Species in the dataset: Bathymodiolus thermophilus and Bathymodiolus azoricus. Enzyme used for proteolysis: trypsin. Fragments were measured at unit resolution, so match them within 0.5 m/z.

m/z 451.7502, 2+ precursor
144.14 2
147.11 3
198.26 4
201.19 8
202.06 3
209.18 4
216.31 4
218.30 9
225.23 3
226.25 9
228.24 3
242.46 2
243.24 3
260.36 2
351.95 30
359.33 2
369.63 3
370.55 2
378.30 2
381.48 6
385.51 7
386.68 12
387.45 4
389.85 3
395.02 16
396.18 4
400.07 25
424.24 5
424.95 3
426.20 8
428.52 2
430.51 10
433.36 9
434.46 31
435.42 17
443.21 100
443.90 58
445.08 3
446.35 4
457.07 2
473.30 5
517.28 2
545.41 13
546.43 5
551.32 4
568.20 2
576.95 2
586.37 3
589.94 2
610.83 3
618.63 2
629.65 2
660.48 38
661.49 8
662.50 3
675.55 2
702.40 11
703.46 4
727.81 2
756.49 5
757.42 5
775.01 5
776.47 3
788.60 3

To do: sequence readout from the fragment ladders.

Taking the precursor at m/z 451.7502 with its charge of 2+, we get a neutral mass of 901.486 Da.

In the y series, reading runs from the C-terminus and begins at water plus a proton (19.018):
y2 218.30: +199.28 = a gap that may be A + K/Q (this step gives no order)
y4 430.51: +212.21 = a gap that may be D + P, or L/I + V (this step gives no order)
y5 545.41: +114.90 = D
y6 660.48: +115.07 = D
y7 788.60: +128.12 = K/Q
Spacing between the final y ion and MH+: 113.89 = N

The b-ion series, read from the N-terminus, with a start of 1.007 (one proton):
b2 243.24: +242.23 = a gap that may be E + L/I, or K/Q + N (this step gives no order)
b4 473.30: +230.06 = a gap that may be D + D, or E + T, or M + V (this step gives no order)
b5 586.37: +113.07 = L/I
b7 756.49: +170.12 = a gap that may be A + V, or G + L/I (this step gives no order)
The last b ion falls 127.99 short of MH+ minus water, which corresponds to K/Q

Given the precursor mass, the b ion at 586.37 and the y ion at 218.30 break bonds that are 98.83 apart: V
Given the precursor mass, the b ion at 756.49 and the y ion at 218.30 break bonds that are 71.29 apart: A

The match is the peptide NKDDIVAK. Its calculated mass is 901.487 Da. The mass differences alone cannot distinguish L from I or K from Q.

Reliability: 0.99
Ion assignments:
ion	m/z
y2-NH3	201.19
y2	218.30
b2-H2O	225.23
b2-NH3	226.25
b2	243.24
y7 2+	395.02
y4	430.51
precursor-H2O 2+	443.21
b4	473.30
y5	545.41
y5 isotope	546.43
b5	586.37
y6	660.48
y6 isotope	661.49
b7	756.49
y7	788.60